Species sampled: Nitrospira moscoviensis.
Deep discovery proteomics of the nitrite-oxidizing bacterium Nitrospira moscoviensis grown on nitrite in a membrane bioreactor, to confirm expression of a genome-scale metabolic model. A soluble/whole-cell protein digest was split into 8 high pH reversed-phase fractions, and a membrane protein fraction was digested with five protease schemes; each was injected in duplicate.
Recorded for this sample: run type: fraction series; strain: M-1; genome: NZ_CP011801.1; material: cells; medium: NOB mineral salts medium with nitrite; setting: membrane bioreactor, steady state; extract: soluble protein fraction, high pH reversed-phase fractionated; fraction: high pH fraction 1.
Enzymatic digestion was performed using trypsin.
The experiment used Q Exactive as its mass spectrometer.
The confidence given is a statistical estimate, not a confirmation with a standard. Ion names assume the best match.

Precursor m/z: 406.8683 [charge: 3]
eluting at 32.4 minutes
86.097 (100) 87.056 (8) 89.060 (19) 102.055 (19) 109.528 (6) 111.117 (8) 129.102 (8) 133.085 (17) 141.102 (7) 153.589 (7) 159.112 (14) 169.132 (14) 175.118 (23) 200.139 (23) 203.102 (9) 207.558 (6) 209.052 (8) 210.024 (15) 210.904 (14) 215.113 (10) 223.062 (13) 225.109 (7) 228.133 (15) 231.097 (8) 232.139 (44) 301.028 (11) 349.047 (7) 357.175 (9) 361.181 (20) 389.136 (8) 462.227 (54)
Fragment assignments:
ion	m/z
imm(L/I)	86.097
a1	87.056
imm(E)	102.055
y1	175.118
a2	200.139
int. TE-CO	203.102
y2-NH3	215.113
b2	228.133
int. TE	231.097
y2	232.139
b3	357.175
y3	361.181
y4	462.227
Leading candidate: NLEEGTITEGR, probability 99%
Precursor error: -4.7 ppm
Bonds covered: 6 of 10
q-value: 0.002
Species: Nitrospira moscoviensis
Neutral mass: 1217.583 Da
Residues the ladder does not order: N1-L2, E4-I7